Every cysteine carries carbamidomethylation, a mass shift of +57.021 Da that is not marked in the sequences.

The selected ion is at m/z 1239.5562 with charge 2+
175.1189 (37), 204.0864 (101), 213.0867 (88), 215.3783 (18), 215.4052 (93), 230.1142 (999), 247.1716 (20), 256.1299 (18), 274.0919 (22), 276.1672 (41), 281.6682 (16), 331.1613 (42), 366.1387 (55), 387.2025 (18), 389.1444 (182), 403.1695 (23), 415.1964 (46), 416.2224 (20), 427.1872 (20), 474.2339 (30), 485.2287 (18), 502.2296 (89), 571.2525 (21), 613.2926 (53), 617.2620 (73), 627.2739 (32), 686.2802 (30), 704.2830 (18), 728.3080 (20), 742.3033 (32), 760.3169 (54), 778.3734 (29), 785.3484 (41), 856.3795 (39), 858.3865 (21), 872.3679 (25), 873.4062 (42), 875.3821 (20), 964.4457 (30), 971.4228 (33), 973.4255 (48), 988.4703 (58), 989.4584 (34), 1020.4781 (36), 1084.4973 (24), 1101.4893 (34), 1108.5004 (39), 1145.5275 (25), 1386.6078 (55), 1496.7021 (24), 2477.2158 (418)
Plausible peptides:
1. DVMGVFSDAGLMFESNTAGGTDTR (confidence 0.90)
PTMs: none; Calculated monoisotopic mass: 2477.0839 Da; Matched intensity: 11%; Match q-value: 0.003; Protein's organism: Danio rerio; Precursor neutral mass: 2477.098 Da; Order taken from the database: D1-G4, F6-L11, M12-F13, E14-N16, T17-D22
Explained peaks:
502.2296  b5
1386.6078  y13
276.1672  y2
1108.5004  y11
175.1189  y1
474.2339  y4-H2O
778.3734  y8
403.1695  b4
875.3821  y9-NH3

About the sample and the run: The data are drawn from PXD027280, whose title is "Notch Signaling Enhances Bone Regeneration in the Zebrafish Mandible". organism=Danio rerio. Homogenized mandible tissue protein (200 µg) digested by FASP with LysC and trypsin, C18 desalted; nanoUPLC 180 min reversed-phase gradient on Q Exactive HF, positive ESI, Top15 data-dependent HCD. The sample: material: regenerating mandible tissue. Digestion: trypsin. The mass spectrometer was Q Exactive HF. Fragments with a clear isotope pattern were recalculated as singly charged ions.